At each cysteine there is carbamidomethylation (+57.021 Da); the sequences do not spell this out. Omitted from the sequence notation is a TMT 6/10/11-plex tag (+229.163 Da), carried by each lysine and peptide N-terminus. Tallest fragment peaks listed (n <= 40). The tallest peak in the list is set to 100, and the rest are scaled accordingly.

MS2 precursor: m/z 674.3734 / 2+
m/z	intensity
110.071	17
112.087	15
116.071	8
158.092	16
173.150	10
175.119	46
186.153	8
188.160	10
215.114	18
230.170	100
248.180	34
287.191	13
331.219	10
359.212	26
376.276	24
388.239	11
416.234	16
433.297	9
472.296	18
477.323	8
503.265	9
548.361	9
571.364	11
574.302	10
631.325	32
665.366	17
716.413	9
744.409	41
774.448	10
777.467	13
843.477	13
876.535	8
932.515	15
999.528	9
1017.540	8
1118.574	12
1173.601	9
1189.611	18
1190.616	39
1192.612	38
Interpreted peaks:
175.119 y1 +R
359.212 y7++
774.448 y8 +G
932.515 y10 +SA
287.191 b1 +G
416.234 b2 +E
503.265 b3 +S
574.302 b4 +A
631.325 b5 +G
744.409 b6 +L
843.477 b7 +V
1017.540 b9 +SS
158.092 y1-NH3
215.114 y2-NH3
999.528 b9-H2O
388.239 a2
716.413 a6
665.366 parent-H2O++
112.087 imm. R-NH3
230.170 tag ion
Top candidate: GESAGLVSSVGR [0.99]
PTMs: only the fixed ones
Chemical formula: C53[13C]4H99N16[15N]O20
Theoretical neutral mass: 1346.7357 Da
Precursor mass error: -2.5 ppm
Residues the ladder does not order: V10-G11

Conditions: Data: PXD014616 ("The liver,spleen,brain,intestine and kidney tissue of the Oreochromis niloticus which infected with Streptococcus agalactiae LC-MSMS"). The sample analysed here came from Oreochromis niloticus niloticus. Recorded for this sample: fraction: 10. Cleavage enzyme: trypsin. Acquisition: HCD on Q Exactive.